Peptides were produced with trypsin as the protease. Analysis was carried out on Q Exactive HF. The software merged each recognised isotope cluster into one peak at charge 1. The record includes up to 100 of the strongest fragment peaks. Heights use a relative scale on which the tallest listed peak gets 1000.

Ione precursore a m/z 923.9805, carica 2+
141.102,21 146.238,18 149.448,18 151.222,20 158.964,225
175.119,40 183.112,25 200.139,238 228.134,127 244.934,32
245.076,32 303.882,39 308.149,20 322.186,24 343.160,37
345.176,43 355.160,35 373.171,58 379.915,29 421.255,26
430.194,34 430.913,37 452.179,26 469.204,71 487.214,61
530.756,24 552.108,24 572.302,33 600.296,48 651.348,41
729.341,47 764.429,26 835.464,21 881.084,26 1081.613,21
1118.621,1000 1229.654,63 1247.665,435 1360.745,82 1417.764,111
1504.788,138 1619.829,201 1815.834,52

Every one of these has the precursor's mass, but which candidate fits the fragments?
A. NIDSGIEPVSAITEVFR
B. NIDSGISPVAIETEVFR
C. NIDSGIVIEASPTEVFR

Answer: A
The number of matched b and y ions is 18 for A, 14 for B and 14 for C.

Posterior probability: 99%
Annotated peaks:
  1118.621 y10
  1247.665 y11
  200.139 a2
  1619.829 y15
  1504.788 y14
  228.134 b2
  1417.764 y13
  1360.745 y12
  469.204 b5-H2O
  1229.654 y11-H2O
  487.214 b5
  373.171 int(IDSG)
  600.296 b6
  729.341 b7
  651.348 y5
  175.119 y1
  343.160 b3
  430.194 b4
  572.302 a6
  764.429 y6
  421.255 y3
  322.186 y2
  835.464 y7